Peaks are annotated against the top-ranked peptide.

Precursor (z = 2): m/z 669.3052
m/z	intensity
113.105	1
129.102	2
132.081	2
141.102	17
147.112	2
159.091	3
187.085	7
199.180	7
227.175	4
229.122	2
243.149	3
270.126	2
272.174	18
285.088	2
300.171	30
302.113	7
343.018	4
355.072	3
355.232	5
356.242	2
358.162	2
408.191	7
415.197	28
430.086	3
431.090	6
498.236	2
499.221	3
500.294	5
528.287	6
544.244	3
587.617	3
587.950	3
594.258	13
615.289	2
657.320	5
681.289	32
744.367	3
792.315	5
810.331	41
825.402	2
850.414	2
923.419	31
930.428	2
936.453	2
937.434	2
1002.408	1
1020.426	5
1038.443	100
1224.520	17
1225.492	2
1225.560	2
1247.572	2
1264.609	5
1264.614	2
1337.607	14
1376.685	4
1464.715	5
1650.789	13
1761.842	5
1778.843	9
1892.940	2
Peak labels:
y1: 147.112
y3: 408.191
y5: 594.258
y6: 681.289
y7: 810.331
y8: 923.419
y9: 1038.443
y10: 1224.520
b2: 300.171
b3: 415.197
b4: 528.287
b5: 657.320
b6: 744.367
b8: 930.428
y1-H2O: 129.102
y7-H2O: 792.315
y9-H2O: 1020.426
a2: 272.174
parent: 1337.607
internal WD: 302.113
internal DLE: 358.162
internal WDLE: 544.244
Imm-W: 159.091
Proposed peptides:
  LWDLESGEC(+57.02)TK	99%
Elemental formula: C57H88N14O21S
Theoretical neutral mass: 1336.5969 Da
Precursor error: -0.8 ppm
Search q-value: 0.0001
Measured neutral mass: 1336.596 Da
Order taken from the database: G7-E8, C9-T10

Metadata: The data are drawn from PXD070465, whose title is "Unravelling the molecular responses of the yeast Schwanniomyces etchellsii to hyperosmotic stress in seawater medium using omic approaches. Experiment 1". Schwanniomyces etchellsii was grown in freshwater-based (YPD) or seawater-based (SW-YPD) medium and sampled at different growth stages. Proteomes were compared to find molecular features behind its halotolerance. Recorded for this sample: organism: Schwanniomyces etchellsii; strain: CECT 11406; material: yeast cells. Protease for the digest: trypsin. Spectrometer: TripleTOF 6600+.